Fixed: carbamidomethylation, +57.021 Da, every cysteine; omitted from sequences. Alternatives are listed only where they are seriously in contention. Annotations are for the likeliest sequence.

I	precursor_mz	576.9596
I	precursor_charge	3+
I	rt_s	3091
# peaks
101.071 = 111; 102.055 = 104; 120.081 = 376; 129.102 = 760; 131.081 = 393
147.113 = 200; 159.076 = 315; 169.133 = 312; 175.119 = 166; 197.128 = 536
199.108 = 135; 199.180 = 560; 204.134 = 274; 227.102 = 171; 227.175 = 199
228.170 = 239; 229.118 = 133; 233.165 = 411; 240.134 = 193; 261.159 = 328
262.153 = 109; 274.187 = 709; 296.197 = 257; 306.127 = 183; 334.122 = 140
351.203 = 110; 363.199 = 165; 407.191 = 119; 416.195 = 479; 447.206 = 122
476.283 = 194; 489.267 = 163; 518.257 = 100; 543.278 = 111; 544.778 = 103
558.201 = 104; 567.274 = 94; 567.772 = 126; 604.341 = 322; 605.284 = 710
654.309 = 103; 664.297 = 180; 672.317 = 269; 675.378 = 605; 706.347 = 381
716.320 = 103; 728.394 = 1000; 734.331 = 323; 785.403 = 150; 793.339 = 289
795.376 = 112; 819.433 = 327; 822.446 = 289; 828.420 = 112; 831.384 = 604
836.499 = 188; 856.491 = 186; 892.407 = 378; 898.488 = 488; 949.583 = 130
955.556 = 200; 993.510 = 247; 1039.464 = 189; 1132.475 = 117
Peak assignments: imm(E) at 102.055 | y1 at 175.119 | a2 at 199.180 | b2 at 227.175 | y2 at 274.187 | y7-H2O^2 at 407.191 | y7^2 at 416.195 | b9-H2O^2 at 489.267 | y4 at 518.257 | internal-PESED at 558.201 | y5 at 605.284 | y6-H2O at 716.320 | y6 at 734.331 | y7 at 831.384 | b8 at 898.488 | y10 at 1132.475
Possible identities:
1. IIEKIDADPESEDVR: 99%
Modified residues: none; Molecular formula: C73H121N19O29; Intensity explained: 29%; Precursor neutral mass: 1727.857 Da; Residues whose order the peaks leave open: E3-I5, D6-D8, E12-D13
Likely co-fragmented peptide: SAGNFAQLTSR [z=2] - b2 at 159.076 | y2 at 262.153 | y3 at 363.199 | y4 at 476.283 | y5 at 604.341 | y6 at 675.378 | y7 at 822.446 | y9 at 993.510

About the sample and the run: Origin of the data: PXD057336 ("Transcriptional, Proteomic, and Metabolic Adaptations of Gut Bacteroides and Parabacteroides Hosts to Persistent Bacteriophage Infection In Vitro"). Digested with trypsin. Instrument and fragmentation method: Orbitrap Exploris 480, HCD.